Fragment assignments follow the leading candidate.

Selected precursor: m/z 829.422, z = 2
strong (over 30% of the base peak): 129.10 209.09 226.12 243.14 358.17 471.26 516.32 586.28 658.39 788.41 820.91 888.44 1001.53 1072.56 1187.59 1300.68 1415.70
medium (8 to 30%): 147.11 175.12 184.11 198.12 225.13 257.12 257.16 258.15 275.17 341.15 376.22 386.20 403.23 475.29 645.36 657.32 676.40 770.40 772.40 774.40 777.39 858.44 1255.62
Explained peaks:
147.11 y1 +K
275.17 y2 +Q
403.23 y3 +Q
516.32 y4 +L
645.36 y5 +E
774.40 y6 +E
888.44 y7 +N
1001.53 y8 +L
1072.56 y9 +A
1187.59 y10 +D
1300.68 y11 +I
1415.70 y12 +D
772.40 y13(2+) +K
243.14 b2 +NK
358.17 b3 +D
471.26 b4 +I
586.28 b5 +D
657.32 b6 +A
770.40 b7 +L
1255.62 b11
129.10 y1-H2O
257.16 y2-H2O
258.15 y2-NH3
386.20 y3-NH3
225.13 b2-H2O
226.12 b2-NH3
341.15 b3-NH3
820.91 precursor-NH3(2+)
257.12 internal QQ
Ranked matches:
1. NKDIDALNEELQQK [99%]
Modifications: none; Elemental formula: C69H116N20O27; Calculated mass: 1656.8319 Da; Cleavages seen: 13 of 13; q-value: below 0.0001; Species: Drosophila melanogaster; Neutral mass: 1656.829 Da

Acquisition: This sample is of Drosophila melanogaster origin. The sample: strain: S2R+; material: cells; genotype: control knockdown (lacZ dsRNA). Digestion: trypsin. The instrument in this experiment was Q Exactive Plus; ions were fragmented by HCD.